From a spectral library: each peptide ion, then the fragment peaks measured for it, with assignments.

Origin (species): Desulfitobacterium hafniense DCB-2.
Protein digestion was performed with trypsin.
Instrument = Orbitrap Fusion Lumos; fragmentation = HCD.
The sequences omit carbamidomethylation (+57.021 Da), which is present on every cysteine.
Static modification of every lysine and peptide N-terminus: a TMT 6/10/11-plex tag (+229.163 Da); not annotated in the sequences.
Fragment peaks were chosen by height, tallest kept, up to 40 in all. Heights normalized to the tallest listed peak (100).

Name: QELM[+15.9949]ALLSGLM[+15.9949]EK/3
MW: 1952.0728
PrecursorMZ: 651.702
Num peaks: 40
120.081 23
143.119 9
178.249 35
178.256 36
230.171 73 tag ion
266.145 9
277.120 17
294.683 18 y3-CH4SO^2
300.683 15
326.681 10 y3^2
358.231 10 b1
374.201 56
376.278 71 y1
377.207 26
409.720 13
487.274 45 b2
505.321 56 y2
561.334 11
566.353 18
588.358 79 y3-CH4SO
600.358 83 b3
630.352 60
683.395 24 b4-CH4SO
713.420 10
747.394 57 b4
754.433 23 b5-CH4SO
758.464 23 y5-CH4SO
777.420 21
818.432 100 b5
839.518 10
842.465 14
845.496 42 y6-CH4SO
867.518 30 b6-CH4SO
903.522 11 a6
906.463 29
909.497 14 y6
931.516 32 b6
956.508 42
958.580 15 y7-CH4SO
1020.506 44
P(correct): 99%

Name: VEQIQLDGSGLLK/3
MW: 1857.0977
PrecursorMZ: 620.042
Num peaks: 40
101.071 9 imm Q
197.129 6
225.124 4
229.119 4 internal LD
230.171 20 tag ion
242.078 3
242.151 5 internal QI
272.173 3
293.675 5
299.100 3
301.245 4 a1
318.701 3
327.706 4
329.240 11 b1
350.217 5
376.277 58 y1
414.247 3
458.283 29 b2
475.310 10
489.362 64 y2
558.347 11 a3
586.342 100 b3
602.447 10 y3
659.468 24 y4
671.432 10 a4
699.427 50 b4
716.453 4
746.501 7 y5
799.491 5 a5
803.522 17 y6
827.486 47 b5
900.539 3 y7-H2O
918.549 15 y7
940.570 6 b6
1031.634 7 y8
1055.598 7 b7
1238.663 3 b10-H2O
1239.661 3 b10-H2O isotope
1256.672 5 b10
1257.676 5 b10 isotope
P(correct): 99%